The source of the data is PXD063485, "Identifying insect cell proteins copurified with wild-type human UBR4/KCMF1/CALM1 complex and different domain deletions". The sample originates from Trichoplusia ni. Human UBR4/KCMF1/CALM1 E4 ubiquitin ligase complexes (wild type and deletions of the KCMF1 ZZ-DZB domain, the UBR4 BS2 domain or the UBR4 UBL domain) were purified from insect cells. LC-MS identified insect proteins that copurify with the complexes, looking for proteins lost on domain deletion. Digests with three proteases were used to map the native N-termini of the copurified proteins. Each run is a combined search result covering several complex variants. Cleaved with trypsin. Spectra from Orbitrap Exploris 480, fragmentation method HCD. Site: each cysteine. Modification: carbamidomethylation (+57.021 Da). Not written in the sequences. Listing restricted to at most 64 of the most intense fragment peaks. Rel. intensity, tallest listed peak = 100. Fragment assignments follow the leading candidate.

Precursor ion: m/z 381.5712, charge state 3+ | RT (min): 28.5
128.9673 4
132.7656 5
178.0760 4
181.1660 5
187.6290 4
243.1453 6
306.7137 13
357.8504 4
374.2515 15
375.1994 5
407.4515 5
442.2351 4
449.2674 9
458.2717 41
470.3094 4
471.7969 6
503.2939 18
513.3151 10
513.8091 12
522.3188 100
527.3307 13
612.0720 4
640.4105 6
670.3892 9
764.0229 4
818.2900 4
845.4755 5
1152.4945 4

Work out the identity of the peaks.
187.6290 y3++
243.1453 y4-H2O++
374.2515 y3+
470.3094 b4+
471.7969 y8++
503.2939 y4+
513.3151 y9-H2O++
513.8091 y9-NH3++
522.3188 y9++
527.3307 b5+
640.4105 b6+

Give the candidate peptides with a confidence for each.
VTRLGLEARK
Conf.: very strong
Other contenders: none in contention

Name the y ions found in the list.
y3, y4, y8 and y9.

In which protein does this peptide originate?
Bifunctional glutamate/proline--tRNA ligase (LOC113498448, A0A7E5W0U1), residues 1202 to 1211.

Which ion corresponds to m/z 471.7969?
Peak m/z 471.7969 -> y8++: the last 8 residues (RLGLEARK), charge 2+.